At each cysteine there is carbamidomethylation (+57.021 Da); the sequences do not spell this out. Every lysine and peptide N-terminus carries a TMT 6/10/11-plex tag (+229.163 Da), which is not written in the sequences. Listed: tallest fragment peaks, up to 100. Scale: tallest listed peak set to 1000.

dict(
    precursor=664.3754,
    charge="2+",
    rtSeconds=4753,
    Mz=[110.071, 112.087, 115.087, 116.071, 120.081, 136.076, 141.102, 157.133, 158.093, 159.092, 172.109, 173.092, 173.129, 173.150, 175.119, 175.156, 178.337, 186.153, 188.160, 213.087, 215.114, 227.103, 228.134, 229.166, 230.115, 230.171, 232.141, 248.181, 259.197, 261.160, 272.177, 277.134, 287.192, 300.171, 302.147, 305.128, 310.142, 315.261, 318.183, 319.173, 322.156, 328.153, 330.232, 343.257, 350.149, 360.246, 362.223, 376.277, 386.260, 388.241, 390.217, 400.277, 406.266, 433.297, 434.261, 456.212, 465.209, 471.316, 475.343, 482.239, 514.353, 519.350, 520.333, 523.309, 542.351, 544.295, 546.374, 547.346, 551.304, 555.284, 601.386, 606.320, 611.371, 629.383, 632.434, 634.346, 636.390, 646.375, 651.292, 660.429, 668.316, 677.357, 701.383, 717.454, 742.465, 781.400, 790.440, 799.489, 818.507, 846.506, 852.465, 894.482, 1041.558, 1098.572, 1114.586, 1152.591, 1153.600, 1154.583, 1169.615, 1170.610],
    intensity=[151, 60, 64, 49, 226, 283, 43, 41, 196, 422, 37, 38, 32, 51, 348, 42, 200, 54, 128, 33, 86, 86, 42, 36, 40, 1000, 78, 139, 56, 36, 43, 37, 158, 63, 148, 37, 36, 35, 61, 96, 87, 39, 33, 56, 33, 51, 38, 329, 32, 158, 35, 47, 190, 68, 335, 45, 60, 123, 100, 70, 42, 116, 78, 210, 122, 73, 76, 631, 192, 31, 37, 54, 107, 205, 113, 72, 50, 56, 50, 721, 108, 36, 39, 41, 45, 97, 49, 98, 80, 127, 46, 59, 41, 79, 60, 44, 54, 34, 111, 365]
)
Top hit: GFLLWYSGR [99%]
Mass error: +5.6 ppm | Protein: Procollagen C-endopeptidase enhancer 1 (PCOLCE, Q15113) | Protein's organism: Homo sapiens | Neutral mass: 1326.736 Da | Order taken from the database: none
Interpreted peaks: 230.171 intact tag, 660.429 b4, 547.346 b3, 159.092 Imm-W, 175.119 y1, 434.261 b2, 136.076 Imm-Y, 120.081 Imm-F, 158.093 y1-17, 406.266 a2, 287.192 b1, 302.147 y3-17, 846.506 b5, 519.350 a3, 632.434 a4, 668.316 y5, 781.400 y6, 319.173 y3, 322.156 internal WY-28, 215.114 y2-17, 232.141 y2, 482.239 y4, 300.171 internal LW, 112.087 Imm-R-17, 465.209 y4-17, 894.482 y7, 259.197 a1, 651.292 y5-17, 272.177 internal LW-28, 1041.558 y8, 261.160 internal FL, 350.149 internal WY

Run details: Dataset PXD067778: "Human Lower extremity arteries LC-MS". The origin of the sample is Homo sapiens. Sample conditions: material: lower extremity artery. The protein sample was treated with trypsin for digestion. Fragment spectra were generated by HCD and measured on TripleTOF 5600.